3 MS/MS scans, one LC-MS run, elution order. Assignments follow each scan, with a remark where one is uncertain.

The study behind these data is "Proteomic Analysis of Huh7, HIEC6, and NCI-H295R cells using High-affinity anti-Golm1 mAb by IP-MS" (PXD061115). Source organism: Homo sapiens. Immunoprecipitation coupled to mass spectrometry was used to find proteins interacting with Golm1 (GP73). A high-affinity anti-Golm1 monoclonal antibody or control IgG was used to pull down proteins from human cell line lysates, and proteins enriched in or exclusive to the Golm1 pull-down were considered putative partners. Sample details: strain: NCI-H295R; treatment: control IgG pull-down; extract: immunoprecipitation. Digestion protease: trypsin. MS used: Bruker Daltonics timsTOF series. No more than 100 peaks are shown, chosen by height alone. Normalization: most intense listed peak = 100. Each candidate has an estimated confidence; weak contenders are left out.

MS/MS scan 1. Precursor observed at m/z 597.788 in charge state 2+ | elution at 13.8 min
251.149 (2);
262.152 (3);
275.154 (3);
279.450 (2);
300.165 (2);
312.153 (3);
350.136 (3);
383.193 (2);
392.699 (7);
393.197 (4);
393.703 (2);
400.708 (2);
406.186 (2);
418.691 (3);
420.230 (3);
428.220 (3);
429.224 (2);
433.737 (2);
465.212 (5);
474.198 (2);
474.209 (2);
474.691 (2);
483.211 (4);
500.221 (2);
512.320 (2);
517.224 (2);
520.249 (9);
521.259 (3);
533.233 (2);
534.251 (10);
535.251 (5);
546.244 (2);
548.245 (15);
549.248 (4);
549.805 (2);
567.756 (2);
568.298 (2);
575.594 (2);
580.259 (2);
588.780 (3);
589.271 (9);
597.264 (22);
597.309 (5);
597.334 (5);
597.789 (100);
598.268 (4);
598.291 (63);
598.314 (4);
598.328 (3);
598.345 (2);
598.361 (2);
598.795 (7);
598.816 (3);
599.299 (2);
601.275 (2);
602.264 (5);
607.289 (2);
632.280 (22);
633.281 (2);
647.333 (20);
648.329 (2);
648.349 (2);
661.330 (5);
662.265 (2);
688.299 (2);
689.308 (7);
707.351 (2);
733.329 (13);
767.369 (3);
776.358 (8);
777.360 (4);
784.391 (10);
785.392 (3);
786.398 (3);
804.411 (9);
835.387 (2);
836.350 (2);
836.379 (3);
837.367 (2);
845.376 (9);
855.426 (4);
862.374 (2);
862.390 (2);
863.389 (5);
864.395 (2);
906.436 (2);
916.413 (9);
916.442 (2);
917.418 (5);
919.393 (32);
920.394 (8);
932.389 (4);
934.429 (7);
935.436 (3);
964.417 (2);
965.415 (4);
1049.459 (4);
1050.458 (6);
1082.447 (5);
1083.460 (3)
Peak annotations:
534.251 y5
647.333 y6 +I
784.391 y7 +H
392.699 y7^2+
855.426 y8 +A
428.220 y8^2+
548.245 b5
661.330 b6 +I
776.358 b7 +D
863.389 b8 +S
934.429 b9 +A
517.224 y5-NH3
767.369 y7-NH3
845.376 b8-H2O
916.413 b9-H2O
312.153 a3
520.249 a5
588.780 prec-H2O^2+
589.271 prec-NH3^2+
597.789 prec^2+
393.197 y7^2+ 13C
393.703 y7^2+ 13C2
535.251 y5 13C
549.248 b5 13C
598.291 prec^2+ 13C
777.360 b7 13C
785.392 y7 13C
864.395 b8 13C
917.418 b9-H2O 13C
935.436 b9 13C
Peptide matches:
- D[Dehydrated]LEAHIDSANK (60%)
- DLE[Dehydrated]AHIDSANK (25%)

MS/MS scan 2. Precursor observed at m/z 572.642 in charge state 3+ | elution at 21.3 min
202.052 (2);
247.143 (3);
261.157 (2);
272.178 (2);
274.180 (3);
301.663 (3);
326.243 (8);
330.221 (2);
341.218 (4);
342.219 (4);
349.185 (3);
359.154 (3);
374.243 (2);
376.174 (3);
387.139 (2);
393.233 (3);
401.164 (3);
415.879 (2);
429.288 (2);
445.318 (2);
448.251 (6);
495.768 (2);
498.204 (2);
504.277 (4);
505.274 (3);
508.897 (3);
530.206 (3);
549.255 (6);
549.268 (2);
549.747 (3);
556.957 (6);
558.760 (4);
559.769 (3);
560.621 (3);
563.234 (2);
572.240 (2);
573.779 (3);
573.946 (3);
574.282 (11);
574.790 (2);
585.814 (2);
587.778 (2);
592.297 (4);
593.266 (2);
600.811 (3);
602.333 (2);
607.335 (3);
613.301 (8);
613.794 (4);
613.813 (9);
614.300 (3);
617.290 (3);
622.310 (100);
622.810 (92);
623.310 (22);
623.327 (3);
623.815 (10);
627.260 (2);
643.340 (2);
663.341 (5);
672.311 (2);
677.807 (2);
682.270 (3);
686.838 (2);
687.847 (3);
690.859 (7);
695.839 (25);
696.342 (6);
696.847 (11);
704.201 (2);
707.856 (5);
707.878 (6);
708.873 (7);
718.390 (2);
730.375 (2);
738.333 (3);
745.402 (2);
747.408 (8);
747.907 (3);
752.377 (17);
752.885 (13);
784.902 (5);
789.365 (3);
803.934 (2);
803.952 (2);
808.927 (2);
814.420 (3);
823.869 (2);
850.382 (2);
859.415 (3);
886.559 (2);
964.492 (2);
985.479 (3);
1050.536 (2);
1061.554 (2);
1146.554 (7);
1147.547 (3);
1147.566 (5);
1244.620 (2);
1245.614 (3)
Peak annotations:
261.157 y2 +NK
376.174 y3 +D
504.277 y4 +K
1146.554 y10
622.310 y11^2+ +P
695.839 y12^2+ +F
752.377 y13^2+ +L
808.927 y14^2+ +I
326.243 b3 +VIL
359.154 y3-NH3
613.301 y11-H2O^2+
613.794 y11-NH3^2+
686.838 y12-H2O^2+
374.243 internal-ILF
401.164 internal-PSSE
530.206 internal-PSSEE
627.260 internal-PPSSEE
614.300 y11-NH3^2+ 13C
622.810 y11^2+ 13C
623.310 y11^2+ 13C2
623.815 y11^2+ 13C3
696.342 y12^2+ 13C
752.885 y13^2+ 13C
1147.566 y10 13C
Peptide matches:
- VILFPPSSEELKDNK (99%)

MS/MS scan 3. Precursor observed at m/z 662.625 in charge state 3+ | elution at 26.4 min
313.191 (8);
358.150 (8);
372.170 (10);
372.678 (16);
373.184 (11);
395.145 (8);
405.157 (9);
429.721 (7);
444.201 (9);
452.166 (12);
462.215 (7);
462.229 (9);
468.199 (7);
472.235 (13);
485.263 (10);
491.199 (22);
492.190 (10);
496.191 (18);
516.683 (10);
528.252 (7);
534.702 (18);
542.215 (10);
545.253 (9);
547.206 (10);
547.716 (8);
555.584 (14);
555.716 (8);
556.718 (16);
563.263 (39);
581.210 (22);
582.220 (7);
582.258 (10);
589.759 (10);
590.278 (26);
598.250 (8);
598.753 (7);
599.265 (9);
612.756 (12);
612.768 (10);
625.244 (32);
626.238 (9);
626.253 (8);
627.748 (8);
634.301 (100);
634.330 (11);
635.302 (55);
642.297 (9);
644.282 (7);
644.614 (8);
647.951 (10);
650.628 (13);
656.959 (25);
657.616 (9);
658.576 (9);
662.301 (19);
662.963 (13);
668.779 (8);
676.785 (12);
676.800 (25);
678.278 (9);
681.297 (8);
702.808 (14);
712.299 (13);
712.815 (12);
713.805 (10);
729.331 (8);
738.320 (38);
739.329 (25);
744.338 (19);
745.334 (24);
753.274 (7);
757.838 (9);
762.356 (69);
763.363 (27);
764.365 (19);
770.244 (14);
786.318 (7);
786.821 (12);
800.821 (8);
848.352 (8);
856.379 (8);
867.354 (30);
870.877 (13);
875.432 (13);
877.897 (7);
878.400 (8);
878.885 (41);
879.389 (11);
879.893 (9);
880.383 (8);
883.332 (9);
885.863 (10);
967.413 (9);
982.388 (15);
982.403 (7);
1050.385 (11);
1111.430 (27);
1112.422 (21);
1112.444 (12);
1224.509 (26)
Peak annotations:
462.215 y4
563.263 y5 +T
634.301 y6 +A
762.356 y7 +Q
875.432 y8 +L
878.885 y15^2+
472.235 b4
625.244 b5 +E[Cation:Al]
738.320 b6 +L
867.354 b7 +E
982.388 b8 +D
1111.430 b9 +E
1224.509 b10 +L
444.201 y4-H2O
545.253 y5-H2O
744.338 y7-H2O
745.334 y7-NH3
372.678 y7-H2O^2+
656.959 prec-NH3^3+
626.253 b5 13C
635.302 y6 13C
739.329 b6 13C
763.363 y7 13C
764.365 y7 13C2
879.389 y15^2+ 13C
879.893 y15^2+ 13C2
Peptide matches:
- TQLEELEDELQATEDAK with an aluminium ion in place of three protons (+23.958 Da); the site is not settled (90%)